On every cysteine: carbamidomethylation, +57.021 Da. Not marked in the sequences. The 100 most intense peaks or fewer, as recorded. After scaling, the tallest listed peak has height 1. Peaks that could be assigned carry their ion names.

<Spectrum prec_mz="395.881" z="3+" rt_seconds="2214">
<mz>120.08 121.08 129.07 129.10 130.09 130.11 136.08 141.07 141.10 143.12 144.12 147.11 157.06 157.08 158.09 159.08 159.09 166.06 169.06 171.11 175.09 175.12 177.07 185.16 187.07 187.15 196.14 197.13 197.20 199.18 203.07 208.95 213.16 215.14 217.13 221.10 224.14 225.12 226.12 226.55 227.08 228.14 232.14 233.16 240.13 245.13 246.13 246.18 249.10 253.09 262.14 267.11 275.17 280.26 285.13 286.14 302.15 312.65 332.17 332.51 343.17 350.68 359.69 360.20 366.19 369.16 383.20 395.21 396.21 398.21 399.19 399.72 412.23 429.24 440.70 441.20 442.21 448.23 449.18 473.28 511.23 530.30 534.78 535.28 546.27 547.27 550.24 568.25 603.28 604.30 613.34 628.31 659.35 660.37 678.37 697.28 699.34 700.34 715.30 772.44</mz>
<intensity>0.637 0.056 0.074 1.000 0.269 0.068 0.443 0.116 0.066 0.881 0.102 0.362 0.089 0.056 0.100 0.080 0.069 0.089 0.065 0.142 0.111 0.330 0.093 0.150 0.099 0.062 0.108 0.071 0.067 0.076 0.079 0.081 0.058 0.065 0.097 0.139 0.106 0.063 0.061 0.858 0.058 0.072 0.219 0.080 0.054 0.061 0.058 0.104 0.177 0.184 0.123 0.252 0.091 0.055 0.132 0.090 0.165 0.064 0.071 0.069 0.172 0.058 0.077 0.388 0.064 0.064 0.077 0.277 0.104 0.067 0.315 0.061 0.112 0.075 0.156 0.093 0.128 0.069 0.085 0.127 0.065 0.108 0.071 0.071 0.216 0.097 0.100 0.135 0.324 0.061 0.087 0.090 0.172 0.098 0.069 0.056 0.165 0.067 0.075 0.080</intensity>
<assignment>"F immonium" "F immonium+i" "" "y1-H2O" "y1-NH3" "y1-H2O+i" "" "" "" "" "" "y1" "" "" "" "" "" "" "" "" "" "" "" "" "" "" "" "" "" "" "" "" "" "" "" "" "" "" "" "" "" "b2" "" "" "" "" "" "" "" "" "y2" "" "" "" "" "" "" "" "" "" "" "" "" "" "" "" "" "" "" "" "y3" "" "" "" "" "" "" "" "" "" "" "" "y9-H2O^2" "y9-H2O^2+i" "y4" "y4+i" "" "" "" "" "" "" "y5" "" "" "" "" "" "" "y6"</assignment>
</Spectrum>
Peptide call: VQGEILFHDK
How sure: near certain, 99%
PTMs: none
Backbone bonds with an ion: 7 of 9
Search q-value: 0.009
From protein: Phosphate ABC transporter ATP-binding protein, PhoT family (Ferpe_1797, H9UEA7)
Position in protein: 63-72
Probable second peptide in the scan: EHPFGM(ox)IQGR, charge 3, m/z 396.53; its peaks: 175.12 y1; 232.14 y2; 267.11 b2; 360.20 y3; 473.28 y4; 511.23 b4; 568.25 b5

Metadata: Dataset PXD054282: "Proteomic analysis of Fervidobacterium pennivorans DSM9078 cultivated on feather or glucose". Sample: Fervidobacterium pennivorans DSM 9078. Conditions of this sample: strain: DSM 9078; genome: CP003260. The protease here was trypsin. Measurements were performed with Orbitrap Exploris 480 as the instrument.